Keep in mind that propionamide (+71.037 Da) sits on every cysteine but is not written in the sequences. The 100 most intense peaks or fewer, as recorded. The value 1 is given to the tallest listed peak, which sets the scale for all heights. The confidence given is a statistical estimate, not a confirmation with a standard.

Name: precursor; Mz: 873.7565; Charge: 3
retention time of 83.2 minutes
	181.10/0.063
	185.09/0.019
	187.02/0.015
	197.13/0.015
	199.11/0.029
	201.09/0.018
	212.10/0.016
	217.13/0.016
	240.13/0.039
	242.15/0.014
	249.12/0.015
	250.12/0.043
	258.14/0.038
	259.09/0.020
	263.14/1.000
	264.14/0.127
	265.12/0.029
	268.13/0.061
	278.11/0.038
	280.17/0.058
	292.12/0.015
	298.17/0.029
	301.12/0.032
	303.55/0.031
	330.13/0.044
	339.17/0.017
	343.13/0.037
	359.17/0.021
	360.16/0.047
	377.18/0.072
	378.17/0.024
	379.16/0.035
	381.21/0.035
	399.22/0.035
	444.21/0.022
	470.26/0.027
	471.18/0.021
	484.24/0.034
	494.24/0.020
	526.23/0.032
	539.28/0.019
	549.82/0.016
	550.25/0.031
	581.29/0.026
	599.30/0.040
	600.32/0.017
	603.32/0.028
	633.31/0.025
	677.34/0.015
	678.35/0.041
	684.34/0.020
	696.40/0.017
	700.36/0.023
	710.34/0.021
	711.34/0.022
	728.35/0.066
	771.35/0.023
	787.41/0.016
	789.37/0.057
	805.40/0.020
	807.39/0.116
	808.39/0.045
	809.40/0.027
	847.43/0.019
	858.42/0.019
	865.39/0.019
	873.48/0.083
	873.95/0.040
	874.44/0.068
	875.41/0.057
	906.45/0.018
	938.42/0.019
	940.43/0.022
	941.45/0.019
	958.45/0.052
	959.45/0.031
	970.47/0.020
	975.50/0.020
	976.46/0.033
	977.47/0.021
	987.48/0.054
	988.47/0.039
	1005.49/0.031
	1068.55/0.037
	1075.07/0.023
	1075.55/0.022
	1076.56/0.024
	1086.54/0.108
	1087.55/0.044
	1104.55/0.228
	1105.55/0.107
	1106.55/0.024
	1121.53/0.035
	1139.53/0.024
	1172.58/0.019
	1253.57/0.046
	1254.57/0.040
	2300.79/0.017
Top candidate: EKYSIGEPTVPSTIAEEFTYNPF, probability 0.90
Modifications: none; Chemical formula: C121H175N25O40; Monoisotopic mass: 2618.2428 Da; Error: +1.9 ppm; Bond coverage: 8 of 22; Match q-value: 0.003; Taxon: Bos taurus; Neutral mass: 2618.248 Da; Peptide ends: one end was not made by the enzyme; Stretches of unproven order: E1-K2, Y3-G6, P8-T9, P11-A15, E16-Y20, P22-F23
Matched peaks: 181.10: int(PT-H2O), 185.09: int(PS), 197.13: int(VP), 199.11: int(PT), 201.09: int(AE), 240.13: b2-H2O, 249.12: int(FT), 250.12: int(YN-CO), 258.14: b2, 259.09: int(EE), 263.14: y2, 264.14: y2 iso1, 265.12: int(TY), 278.11: int(YN), 280.17: int(PTV-H2O), 298.17: int(PTV), 330.13: int(AEE), 359.17: y3-H2O, 360.16: y3-NH3, 377.18: y3, 379.16: int(TYN), 399.22: int(PSTI), 444.21: b8-NH3++, 470.26: int(PSTIA), 494.24: b9-H2O++, 526.23: int(FTYN), 599.30: int(PSTIAE), 603.32: b5-H2O, 678.35: b6, 787.41: b15++, 789.37: b7-H2O, 807.39: b7, 808.39: b7 iso1, 987.48: b9-H2O, 988.47: b9-H2O iso1, 1005.49: b9, 1076.56: a10, 1086.54: b10-H2O, 1087.55: b10-H2O iso1, 1104.55: b10, 1105.55: b10 iso1, 1106.55: b10 iso2

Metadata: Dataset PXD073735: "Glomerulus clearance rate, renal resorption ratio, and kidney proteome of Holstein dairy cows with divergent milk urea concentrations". The sample was obtained from Bos taurus. Recorded for this sample: strain: German Holstein; material: kidney cortex and medulla; medium: total mixed ration, 15% crude protein. Digestion of the proteins employed trypsin. Recorded on Q Exactive HF.